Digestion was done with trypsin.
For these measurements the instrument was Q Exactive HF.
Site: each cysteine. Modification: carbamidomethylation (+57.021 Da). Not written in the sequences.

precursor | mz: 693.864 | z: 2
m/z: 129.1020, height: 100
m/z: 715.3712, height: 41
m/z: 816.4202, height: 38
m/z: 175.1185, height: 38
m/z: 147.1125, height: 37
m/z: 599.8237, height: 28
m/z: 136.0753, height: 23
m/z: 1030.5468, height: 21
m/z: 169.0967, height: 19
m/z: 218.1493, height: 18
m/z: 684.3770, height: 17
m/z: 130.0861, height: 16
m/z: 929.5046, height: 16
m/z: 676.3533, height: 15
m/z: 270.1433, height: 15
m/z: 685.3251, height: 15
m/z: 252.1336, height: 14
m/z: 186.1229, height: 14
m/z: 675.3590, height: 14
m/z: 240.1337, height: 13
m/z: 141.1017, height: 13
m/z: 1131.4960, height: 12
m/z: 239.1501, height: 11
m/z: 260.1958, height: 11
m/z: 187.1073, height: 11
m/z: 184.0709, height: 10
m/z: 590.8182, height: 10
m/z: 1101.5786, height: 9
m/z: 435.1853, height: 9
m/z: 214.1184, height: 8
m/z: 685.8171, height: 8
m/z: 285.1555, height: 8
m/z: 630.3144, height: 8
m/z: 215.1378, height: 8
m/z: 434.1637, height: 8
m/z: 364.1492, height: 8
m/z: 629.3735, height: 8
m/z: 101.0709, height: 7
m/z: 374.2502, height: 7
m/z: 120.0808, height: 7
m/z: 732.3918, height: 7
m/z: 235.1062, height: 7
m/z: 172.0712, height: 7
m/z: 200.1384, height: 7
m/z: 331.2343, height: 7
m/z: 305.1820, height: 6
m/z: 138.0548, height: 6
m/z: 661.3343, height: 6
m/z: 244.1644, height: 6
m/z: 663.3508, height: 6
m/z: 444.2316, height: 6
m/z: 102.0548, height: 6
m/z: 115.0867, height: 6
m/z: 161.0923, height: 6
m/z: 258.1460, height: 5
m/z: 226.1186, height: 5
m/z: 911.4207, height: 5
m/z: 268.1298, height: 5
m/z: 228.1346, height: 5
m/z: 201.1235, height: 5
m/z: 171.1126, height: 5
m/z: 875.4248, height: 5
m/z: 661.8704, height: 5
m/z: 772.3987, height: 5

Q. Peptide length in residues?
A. Its length is 13 residues.

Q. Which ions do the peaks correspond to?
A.
* 175.1185 = y1 +R
* 374.2502 = y3 +AK
* 715.3712 = y6 +PED
* 816.4202 = y7 +T
* 929.5046 = y8 +I
* 1030.5468 = y9 +T
* 1101.5786 = y10 +A
* 599.8237 = y11++ +P
* 590.8182 = y11-H2O++
* 268.1298 = b3-H2O
* 161.0923 = a2
* 258.1460 = a3
* 252.1336 = internal PAT-H2O
* 270.1433 = internal PAT
* 102.0548 = immonium E

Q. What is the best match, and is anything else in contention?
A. TSPATITPEDAKR
Estimated probability: 99%

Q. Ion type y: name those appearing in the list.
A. y1, y3, y6, y7, y8, y9, y10 and y11.

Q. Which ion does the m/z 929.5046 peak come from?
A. The m/z 929.5046 peak is y8, meaning the last 8 residues (ITPEDAKR), charge 1+.

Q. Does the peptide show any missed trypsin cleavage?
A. Yes; the enzyme missed 1, after K12.